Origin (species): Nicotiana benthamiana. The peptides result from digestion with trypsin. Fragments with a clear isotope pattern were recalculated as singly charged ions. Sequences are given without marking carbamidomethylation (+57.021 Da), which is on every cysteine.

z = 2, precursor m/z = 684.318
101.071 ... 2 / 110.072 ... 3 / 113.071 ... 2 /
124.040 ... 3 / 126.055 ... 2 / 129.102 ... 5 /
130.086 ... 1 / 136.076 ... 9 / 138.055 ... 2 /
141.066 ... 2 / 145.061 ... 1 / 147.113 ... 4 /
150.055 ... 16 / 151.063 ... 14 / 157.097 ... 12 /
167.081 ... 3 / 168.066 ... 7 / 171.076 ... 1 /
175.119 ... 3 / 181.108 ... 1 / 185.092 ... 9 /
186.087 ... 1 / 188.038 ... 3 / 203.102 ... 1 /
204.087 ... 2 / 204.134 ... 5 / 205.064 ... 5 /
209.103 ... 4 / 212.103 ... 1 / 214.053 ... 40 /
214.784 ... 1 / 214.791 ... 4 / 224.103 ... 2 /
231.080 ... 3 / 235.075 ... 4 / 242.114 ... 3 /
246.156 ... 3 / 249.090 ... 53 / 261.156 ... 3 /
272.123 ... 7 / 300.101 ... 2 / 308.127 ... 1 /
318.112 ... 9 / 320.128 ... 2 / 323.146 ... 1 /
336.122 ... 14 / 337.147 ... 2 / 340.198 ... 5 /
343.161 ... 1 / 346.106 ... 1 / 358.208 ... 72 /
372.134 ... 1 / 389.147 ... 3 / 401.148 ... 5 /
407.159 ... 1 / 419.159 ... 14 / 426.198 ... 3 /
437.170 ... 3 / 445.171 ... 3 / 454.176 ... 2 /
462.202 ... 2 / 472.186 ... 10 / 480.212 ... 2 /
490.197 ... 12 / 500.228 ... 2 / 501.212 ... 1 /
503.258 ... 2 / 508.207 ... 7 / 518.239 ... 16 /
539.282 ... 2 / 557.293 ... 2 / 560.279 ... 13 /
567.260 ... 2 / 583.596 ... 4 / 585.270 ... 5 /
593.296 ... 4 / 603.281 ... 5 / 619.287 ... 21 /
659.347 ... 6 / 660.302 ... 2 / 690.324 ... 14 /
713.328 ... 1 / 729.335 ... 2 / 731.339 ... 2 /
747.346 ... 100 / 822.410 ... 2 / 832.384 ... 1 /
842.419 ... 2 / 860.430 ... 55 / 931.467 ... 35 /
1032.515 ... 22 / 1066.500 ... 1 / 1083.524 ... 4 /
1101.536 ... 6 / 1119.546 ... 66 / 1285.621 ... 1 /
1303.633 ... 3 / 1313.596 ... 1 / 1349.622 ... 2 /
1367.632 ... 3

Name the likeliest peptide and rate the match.
TM(ox)STALGATCPGGK
Posterior probability: 0.99
Alternatives: none in contention

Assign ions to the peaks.
147.113 is y1, 204.134 is y2, 261.156 is y3, 358.208 is y4, 518.239 is y5, 619.287 is y6, 690.324 is y7, 747.346 is y8, 860.430 is y9, 931.467 is y10, 1032.515 is y11, 1119.546 is y12, 560.279 is y12++, 249.090 is b2, 336.122 is b3, 437.170 is b4, 508.207 is b5, 129.102 is y1-H2O, 130.086 is y1-NH3, 340.198 is y4-H2O, 501.212 is y5-NH3, 729.335 is y8-H2O, 842.419 is y9-H2O, 1101.536 is y12-H2O, 185.092 is b2-CH4SO, 231.080 is b2-H2O, 272.123 is b3-CH4SO, 318.112 is b3-H2O, 419.159 is b4-H2O, 490.197 is b5-H2O, 557.293 is b6-CH4SO, 603.281 is b6-H2O, 660.302 is b7-H2O, 731.339 is b8-H2O, 832.384 is b9-H2O, 308.127 is a3, 480.212 is a5, 1367.632 is prec, 212.103 is PGG internal, 235.075 is M(ox)S internal, 372.134 is CPGG internal, 407.159 is M(ox)STA internal

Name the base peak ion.
The peak at m/z 747.346 comes from y8, that is, the last 8 residues (GATCPGGK), charge 1+.

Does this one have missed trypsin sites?
The peptide contains none.

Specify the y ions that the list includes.
y1, y2, y3, y4, y5, y6, y7, y8, y9, y10, y11 and y12.

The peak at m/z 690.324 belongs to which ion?
Identity of m/z 690.324: y7 - the last 7 residues (ATCPGGK), charge 1+.